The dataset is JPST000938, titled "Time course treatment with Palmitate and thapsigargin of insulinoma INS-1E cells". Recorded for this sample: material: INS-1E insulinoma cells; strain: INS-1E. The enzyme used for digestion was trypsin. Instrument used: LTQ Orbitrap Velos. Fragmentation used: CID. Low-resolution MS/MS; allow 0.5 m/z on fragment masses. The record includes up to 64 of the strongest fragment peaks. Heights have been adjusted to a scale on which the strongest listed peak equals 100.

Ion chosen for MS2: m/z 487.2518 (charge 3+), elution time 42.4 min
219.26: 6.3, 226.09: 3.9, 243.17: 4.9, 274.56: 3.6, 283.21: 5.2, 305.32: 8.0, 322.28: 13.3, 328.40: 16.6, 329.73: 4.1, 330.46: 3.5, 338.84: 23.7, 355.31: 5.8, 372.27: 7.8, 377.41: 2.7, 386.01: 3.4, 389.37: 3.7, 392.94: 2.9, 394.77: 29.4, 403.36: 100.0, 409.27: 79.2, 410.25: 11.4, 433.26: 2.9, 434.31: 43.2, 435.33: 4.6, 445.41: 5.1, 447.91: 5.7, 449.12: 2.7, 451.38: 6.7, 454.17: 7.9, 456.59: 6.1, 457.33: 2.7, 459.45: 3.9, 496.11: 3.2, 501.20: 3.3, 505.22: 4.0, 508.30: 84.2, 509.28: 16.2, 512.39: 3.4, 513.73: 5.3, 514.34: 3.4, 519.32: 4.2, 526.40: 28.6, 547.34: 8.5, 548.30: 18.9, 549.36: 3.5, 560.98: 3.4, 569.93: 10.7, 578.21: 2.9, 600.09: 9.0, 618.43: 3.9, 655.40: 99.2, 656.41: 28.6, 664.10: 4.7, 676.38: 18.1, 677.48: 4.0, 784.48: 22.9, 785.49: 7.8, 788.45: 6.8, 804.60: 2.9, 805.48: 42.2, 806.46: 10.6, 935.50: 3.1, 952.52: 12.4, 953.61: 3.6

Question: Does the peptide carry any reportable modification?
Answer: Yes, an iTRAQ 8-plex tag on the N-terminus.

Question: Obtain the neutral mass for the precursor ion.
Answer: (m/z − 1.00728) × 3 = 1458.734 Da.

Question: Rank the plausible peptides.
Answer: [iTRAQ8plex]-ENQEFVSFR 99%

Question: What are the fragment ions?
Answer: 322.28 -> y2, 409.27 -> y3, 508.30 -> y4, 655.40 -> y5, 328.40 -> y5^2+, 784.48 -> y6, 392.94 -> y6^2+, 434.31 -> b1, 548.30 -> b2, 676.38 -> b3, 338.84 -> b3^2+, 805.48 -> b4, 403.36 -> b4^2+, 952.52 -> b5, 526.40 -> b6^2+, 569.93 -> b7^2+, 788.45 -> b4-NH3, 935.50 -> b5-NH3, 410.25 -> y3 13C, 435.33 -> b1 13C, 509.28 -> y4 13C, 549.36 -> b2 13C, 656.41 -> y5 13C, 677.48 -> b3 13C, 785.49 -> y6 13C, 806.46 -> b4 13C, 953.61 -> b5 13C